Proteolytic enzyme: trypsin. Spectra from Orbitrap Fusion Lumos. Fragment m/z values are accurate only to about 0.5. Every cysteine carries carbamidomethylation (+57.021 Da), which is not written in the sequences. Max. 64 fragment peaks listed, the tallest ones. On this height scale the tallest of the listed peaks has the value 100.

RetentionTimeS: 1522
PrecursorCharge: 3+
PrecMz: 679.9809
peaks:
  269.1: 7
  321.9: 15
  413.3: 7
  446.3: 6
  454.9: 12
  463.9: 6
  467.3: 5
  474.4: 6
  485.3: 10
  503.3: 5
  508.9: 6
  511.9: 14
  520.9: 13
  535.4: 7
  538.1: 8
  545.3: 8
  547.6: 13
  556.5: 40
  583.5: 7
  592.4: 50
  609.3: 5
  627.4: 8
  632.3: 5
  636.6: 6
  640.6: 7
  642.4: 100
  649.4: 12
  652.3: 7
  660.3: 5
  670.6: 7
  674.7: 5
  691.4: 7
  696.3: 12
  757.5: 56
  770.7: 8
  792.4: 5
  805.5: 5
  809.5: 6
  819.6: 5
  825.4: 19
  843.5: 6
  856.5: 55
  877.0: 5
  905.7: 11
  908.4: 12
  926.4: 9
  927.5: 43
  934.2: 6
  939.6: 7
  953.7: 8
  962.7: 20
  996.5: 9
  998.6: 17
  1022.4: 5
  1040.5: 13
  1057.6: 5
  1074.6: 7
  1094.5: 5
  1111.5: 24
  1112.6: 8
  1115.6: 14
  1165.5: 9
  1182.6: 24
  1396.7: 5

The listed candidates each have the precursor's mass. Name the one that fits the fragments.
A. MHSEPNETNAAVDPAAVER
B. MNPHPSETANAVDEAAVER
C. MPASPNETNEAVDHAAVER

Option A: MHSEPNETNAAVDPAAVER. How many b and y ions does each candidate match? 22 for A, 4 for B and 4 for C.

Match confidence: very strong, 99%
Fragment annotation:
b2: 269.1
y6++: 321.9
b7++: 413.3
b8++: 463.9
b4-H2O: 467.3
y4: 474.4
b4: 485.3
b9-H2O++: 511.9
b9++: 520.9
y5: 545.3
b10++: 556.5
b12-H2O++: 632.3
y6: 642.4
b6: 696.3
y7: 757.5
b16-H2O++: 809.5
b7: 825.4
y8: 856.5
b8-H2O: 908.4
b8: 926.4
y9: 927.5
y10: 998.6
b9-H2O: 1022.4
b9: 1040.5
b10: 1111.5
b11-NH3: 1165.5
b11: 1182.6
b13: 1396.7